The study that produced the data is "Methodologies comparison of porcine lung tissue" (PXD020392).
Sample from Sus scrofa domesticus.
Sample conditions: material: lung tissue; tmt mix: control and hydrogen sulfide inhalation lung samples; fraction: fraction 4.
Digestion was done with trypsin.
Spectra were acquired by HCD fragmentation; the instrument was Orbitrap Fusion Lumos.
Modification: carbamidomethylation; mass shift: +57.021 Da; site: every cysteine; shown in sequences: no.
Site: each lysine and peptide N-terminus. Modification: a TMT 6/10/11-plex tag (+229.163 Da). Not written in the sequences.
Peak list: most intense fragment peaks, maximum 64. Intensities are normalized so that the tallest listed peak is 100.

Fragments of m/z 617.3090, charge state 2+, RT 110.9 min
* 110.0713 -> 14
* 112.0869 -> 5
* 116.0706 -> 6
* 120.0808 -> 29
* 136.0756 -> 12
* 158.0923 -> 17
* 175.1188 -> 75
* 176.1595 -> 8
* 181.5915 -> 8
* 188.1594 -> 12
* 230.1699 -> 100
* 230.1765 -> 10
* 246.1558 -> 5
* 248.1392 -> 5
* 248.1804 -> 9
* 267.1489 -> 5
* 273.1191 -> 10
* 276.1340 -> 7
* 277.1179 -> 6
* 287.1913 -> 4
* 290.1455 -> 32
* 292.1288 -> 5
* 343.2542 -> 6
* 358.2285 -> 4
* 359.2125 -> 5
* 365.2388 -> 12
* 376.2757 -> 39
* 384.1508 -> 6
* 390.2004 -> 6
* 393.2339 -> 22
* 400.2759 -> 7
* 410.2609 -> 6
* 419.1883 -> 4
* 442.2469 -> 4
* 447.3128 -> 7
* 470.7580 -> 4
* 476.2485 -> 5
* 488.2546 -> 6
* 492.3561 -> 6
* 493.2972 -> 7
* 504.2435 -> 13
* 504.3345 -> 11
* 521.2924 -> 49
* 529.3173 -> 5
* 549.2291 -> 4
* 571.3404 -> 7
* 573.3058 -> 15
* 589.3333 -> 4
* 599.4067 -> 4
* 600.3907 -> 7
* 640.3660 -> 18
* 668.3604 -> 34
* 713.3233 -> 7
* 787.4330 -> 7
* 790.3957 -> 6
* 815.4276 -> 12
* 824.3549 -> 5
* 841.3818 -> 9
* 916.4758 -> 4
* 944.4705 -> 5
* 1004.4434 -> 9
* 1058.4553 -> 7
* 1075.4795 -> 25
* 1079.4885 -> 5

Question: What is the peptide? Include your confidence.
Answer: YQFFEDR
Reliability: 0.99

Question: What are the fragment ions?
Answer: 112.0869 (Imm-R-NH3), 120.0808 (Imm-F), 136.0756 (Imm-Y), 158.0923 (y1-NH3), 175.1188 (y1), 230.1699 (intact tag), 248.1392 (internal-QF-CO), 273.1191 (y2-NH3), 276.1340 (internal-QF), 277.1179 (internal-FE), 290.1455 (y2), 365.2388 (a1), 393.2339 (b1), 419.1883 (y3), 493.2972 (a2), 521.2924 (b2), 549.2291 (y4-NH3), 640.3660 (a3), 668.3604 (b3), 713.3233 (y5), 787.4330 (a4), 815.4276 (b4), 824.3549 (y6-NH3), 841.3818 (y6), 916.4758 (a5), 944.4705 (b5)

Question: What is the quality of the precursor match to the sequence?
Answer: The error is +0.5 ppm, given a calculated m/z of 617.3087.

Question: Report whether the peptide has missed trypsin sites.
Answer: None present.

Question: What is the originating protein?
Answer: UDP-glucose ceramide glucosyltransferase-like 1 (A0A480YR63), residues 637 to 643; it is shared, with other genes numbering 3.

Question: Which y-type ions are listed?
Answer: y1, y2, y3, y5 and y6.